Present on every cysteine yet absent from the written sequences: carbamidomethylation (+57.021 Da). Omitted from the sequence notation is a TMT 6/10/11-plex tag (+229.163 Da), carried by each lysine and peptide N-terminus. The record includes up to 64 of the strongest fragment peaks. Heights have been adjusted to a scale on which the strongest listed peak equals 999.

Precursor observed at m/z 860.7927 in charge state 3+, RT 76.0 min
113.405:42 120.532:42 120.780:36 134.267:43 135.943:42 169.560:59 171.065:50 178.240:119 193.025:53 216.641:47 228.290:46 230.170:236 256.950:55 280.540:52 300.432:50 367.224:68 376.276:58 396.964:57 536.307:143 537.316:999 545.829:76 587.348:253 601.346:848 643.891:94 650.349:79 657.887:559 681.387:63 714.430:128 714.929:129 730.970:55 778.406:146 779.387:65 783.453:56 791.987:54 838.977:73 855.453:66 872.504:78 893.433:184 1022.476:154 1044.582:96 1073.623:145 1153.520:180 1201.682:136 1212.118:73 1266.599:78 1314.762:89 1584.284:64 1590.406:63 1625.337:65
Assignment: KLEEDQIIMEDQNCK [0.99]
PTMs: only the fixed ones; Chemical formula: C101[13C]12H189N24[15N]3O36S2; Neutral mass: 2579.356 Da; Order not shown by the fragments: K1-D5
Identified fragments:
- 537.316: b5++
- 601.346: b6++
- 657.887: b7++
- 230.170: cleaved tag
- 893.433: y5
- 1153.520: y7
- 1022.476: y6
- 778.406: y4
- 1073.623: b5
- 536.307: y2
- 1201.682: b6
- 714.929: b8++ M+1
- 714.430: b8++
- 1314.762: b7
- 650.349: y3
- 1266.599: y8
- 376.276: y1

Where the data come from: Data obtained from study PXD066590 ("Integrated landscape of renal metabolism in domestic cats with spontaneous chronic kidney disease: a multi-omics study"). The biological source of the sample is Felis catus. Sample details: material: kidney medulla. Protease for the digest: trypsin. Run on Orbitrap Fusion Lumos.